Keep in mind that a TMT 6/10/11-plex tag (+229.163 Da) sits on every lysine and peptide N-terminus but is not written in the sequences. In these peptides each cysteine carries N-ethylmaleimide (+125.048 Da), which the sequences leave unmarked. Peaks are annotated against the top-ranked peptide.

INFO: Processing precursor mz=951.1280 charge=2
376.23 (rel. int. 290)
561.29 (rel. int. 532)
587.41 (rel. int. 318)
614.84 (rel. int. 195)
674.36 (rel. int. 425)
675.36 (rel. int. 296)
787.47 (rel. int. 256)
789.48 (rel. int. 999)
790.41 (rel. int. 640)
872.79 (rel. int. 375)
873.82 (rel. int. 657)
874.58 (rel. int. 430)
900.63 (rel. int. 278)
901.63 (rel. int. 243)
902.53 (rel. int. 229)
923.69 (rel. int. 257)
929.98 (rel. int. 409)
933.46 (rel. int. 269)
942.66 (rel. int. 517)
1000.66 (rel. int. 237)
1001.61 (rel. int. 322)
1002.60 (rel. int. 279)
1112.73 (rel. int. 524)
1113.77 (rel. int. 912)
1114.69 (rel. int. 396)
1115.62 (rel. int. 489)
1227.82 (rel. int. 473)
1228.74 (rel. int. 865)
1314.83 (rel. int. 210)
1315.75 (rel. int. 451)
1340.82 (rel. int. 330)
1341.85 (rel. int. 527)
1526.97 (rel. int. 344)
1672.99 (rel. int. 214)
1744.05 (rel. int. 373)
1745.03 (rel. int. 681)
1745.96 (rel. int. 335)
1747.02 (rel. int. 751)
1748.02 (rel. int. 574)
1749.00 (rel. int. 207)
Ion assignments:
376.23,y1
561.29,y3
787.47,y5
900.63,y6
1112.73,y8
1314.83,y10
587.41,b1
789.48,b3
902.53,b4
1001.61,b5
1340.82,b8
614.84,y9 2+ or b7 2+
674.36,y4 or b2
1227.82,y9 or b7
790.41,b3 13C
Likeliest peptide: KSDIVLLLGQK
Confidence in the match: 99%
Molecular formula: C79[13C]12H160N17[15N]3O22; Theoretical neutral mass: 1900.2330 Da; Mass error: +4.5 ppm; Neutral mass: 1900.241 Da; Residues the ladder does not order: S2-D3, G9-Q10

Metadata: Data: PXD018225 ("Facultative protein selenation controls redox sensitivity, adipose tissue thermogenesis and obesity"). The sample derives from Mus musculus. Cleaved with trypsin. The instrument in this experiment was LTQ Orbitrap Velos; ions were fragmented by CID. Fragment masses are of low resolution, good to about 0.5 m/z.